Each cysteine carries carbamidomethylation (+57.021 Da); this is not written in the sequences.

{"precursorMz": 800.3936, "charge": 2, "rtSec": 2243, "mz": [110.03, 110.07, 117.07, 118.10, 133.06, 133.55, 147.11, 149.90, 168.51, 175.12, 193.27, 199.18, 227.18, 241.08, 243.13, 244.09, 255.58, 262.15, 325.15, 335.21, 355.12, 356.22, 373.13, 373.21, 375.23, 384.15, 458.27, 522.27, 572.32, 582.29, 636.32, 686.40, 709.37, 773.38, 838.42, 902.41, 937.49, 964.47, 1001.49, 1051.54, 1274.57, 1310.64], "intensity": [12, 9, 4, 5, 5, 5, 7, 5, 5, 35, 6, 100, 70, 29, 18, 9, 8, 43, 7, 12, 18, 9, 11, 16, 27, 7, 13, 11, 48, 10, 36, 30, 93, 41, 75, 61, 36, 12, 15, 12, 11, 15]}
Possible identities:
1. LLEENVEHNM[+15.9949]ISR (0.99)
Calculated monoisotopic mass: 1598.7723 Da
Precursor mass error: +0.2 ppm
Matched intensity: 80%
Bonds covered: 10 of 12
Taxon: Homo sapiens
Precursor neutral mass: 1598.773 Da
Residues the ladder does not order: E4-N5
Fragment annotation:
110.07 H immonium
175.12 y1
199.18 a2
227.18 b2
243.13 int. LE
244.09 int. EN
262.15 y2
355.12 int. EEN-H2O
356.22 b3
373.13 int. EEN
375.23 y3
458.27 y4-CH4SO
522.27 y4
572.32 y5-CH4SO
582.29 b5-NH3
636.32 y5
709.37 y6-CH4SO
773.38 y6
838.42 y7-CH4SO
902.41 y7
937.49 y8-CH4SO
964.47 b8
1001.49 y8

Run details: The sample derives from Homo sapiens. Protein cleavage by trypsin. How were the ions fragmented? By HCD.